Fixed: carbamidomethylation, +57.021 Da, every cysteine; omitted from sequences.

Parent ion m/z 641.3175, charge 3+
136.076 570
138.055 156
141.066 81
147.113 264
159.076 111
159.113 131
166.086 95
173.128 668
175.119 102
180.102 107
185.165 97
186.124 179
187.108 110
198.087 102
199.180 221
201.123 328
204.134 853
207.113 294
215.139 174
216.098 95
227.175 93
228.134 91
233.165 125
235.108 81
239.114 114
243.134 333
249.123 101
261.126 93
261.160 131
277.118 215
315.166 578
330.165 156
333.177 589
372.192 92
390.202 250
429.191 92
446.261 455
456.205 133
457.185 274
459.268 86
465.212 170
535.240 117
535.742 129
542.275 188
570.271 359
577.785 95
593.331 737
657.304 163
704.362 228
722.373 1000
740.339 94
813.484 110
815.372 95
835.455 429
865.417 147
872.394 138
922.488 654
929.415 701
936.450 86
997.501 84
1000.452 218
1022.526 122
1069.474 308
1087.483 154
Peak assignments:
b2-18	141.066
y1	147.113
b2	159.076
y3(2+)	204.134
int EFL-18	372.192
int EFL	390.202
b10-18(2+)	535.240
b10-17(2+)	535.742
y5	593.331
y6-18	704.362
y6	722.373
y7	835.455
b10-18	1069.474
b10	1087.483
ID: SAIP(+15.99)EKSNEDIEGEFLK (speculative, 35%); none of these (fair, 65%)
Neutral mass: 1920.931 Da

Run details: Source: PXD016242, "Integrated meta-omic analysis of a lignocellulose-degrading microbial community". Recorded for this sample: organism: SEM1b microbial consortium (Ruminiclostridium thermocellum, Coprothermobacter proteolyticus, Methanothermobacter thermautotrophicus and others); material: cells from culture; medium: spruce cellulose medium; time: 23 h. Peptides were produced with trypsin as the protease. Measured on Q Exactive (HCD).